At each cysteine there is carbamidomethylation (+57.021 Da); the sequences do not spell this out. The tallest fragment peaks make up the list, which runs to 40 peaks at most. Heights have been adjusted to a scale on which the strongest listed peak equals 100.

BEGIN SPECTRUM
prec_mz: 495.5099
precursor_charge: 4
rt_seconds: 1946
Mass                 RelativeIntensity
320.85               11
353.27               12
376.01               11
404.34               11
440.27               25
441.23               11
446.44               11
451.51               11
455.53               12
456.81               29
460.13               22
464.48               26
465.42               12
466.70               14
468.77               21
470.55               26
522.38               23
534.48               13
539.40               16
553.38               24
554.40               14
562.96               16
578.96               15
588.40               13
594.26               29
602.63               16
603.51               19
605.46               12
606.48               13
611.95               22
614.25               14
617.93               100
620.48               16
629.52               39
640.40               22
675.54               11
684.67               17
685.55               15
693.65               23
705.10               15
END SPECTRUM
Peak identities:
m/z 440.27: y3
m/z 553.38: y4
m/z 640.40: y5
m/z 522.38: y9 2+
m/z 578.96: y10 2+
m/z 629.52: y11 2+
m/z 693.65: y12 2+
m/z 617.93: y17 3+
m/z 468.77: b9 2+
m/z 534.48: b10 2+
m/z 562.96: b11 2+
m/z 606.48: b12 2+
m/z 594.26: b6 or y16 3+
Assignment: KAGSHIQTLMGSQSLQHR - 0.99
Modifications: none; Elemental formula: C82H139N29O26S; Calculated monoisotopic mass: 1978.0167 Da; Precursor mass error: -3.1 ppm; Explained intensity: 46%; Bonds covered: 11 of 17; Observed mass: 1978.010 Da

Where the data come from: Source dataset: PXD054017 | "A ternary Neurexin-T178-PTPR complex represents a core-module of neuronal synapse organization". The study covers Mus musculus and Rattus norvegicus. Recorded for this sample: material: brain membrane fraction; treatment: affinity purification with anti-NRX1A; method: Orbitrap Elite, CID top10. Peptides were produced with trypsin as the protease. Fragmentation method: CID. Expect fragment mass errors of up to 0.5 m/z.